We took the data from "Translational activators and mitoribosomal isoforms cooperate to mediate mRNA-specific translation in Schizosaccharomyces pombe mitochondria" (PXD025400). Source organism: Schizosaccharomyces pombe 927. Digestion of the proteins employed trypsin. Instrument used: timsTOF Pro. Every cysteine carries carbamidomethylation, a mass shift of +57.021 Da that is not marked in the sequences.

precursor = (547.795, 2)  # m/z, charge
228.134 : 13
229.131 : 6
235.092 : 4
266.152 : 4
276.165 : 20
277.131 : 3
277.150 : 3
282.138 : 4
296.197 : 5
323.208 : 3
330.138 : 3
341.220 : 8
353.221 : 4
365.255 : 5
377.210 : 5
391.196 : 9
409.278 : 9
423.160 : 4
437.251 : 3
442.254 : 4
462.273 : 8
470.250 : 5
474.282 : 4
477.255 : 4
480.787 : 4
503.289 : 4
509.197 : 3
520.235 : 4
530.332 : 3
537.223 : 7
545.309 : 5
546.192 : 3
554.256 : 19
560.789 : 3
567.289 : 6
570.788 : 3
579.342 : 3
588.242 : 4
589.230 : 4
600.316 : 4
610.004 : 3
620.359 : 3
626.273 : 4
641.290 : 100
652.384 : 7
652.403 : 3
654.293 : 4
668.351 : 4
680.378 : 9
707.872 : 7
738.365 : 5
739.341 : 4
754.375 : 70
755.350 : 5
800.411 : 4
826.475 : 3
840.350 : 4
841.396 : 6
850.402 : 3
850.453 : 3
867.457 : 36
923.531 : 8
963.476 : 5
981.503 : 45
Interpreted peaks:
- 228.134: b_2
- 276.165: y_2
- 323.208: b_3-18
- 341.220: b_3
- 391.196: y_3
- 537.223: y_4-17
- 554.256: y_4
- 641.290: y_5
- 754.375: y_6
- 867.457: y_7
- 963.476: y_8-18
- 981.503: y_8
Suggested sequence: INLLSYDTR [99%]
Elemental formula: C48H79N13O16; Matched intensity: 59%; Bond coverage: 7 of 8; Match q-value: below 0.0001; Protein match: UPF0620 protein C83.10 (SPBC83.10, O94694); Position in protein: 39-47; Neutral mass: 1093.575 Da